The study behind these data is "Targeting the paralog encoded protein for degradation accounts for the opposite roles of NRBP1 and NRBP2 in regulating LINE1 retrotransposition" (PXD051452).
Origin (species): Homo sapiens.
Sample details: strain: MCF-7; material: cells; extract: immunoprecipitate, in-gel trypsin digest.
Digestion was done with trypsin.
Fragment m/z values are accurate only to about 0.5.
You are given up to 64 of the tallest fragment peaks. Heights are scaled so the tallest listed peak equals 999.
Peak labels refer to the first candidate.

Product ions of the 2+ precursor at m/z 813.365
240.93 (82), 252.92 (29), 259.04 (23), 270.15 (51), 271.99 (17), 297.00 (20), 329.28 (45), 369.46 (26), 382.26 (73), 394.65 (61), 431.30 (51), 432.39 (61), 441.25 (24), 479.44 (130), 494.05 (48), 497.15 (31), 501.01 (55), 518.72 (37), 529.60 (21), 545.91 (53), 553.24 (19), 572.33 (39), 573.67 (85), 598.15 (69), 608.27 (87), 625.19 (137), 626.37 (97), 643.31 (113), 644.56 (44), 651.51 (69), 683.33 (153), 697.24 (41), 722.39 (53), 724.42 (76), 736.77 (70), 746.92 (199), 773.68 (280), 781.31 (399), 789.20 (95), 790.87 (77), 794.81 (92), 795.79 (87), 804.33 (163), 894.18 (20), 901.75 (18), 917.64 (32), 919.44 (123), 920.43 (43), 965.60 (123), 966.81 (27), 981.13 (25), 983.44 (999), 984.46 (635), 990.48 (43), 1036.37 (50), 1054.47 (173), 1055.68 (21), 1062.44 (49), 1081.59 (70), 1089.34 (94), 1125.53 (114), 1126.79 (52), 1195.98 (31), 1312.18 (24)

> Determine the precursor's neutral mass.
It is 1624.715 Da, since (m/z − 1.00728) × 2 gives that value.

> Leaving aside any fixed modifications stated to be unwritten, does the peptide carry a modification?
Yes. The peptide carries the following: oxidation on M14.

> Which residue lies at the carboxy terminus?
Lysine (K).

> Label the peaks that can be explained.
431.30: y3, 572.33: b5, 625.19: b6-H2O, 643.31: b6, 722.39: b7-H2O, 746.92: y14-H2O++, 789.20: y7, 804.33: precursor-H2O++, 983.44: y9, 984.46: y9 13C, 1036.37: y10-H2O, 1054.47: y10, 1062.44: b11-H2O, 1125.53: y11

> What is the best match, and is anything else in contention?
{"DQQEAAPPGSVDHM[Oxidation]K": "99%"}

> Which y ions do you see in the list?
y3, y7, y9, y10 and y11.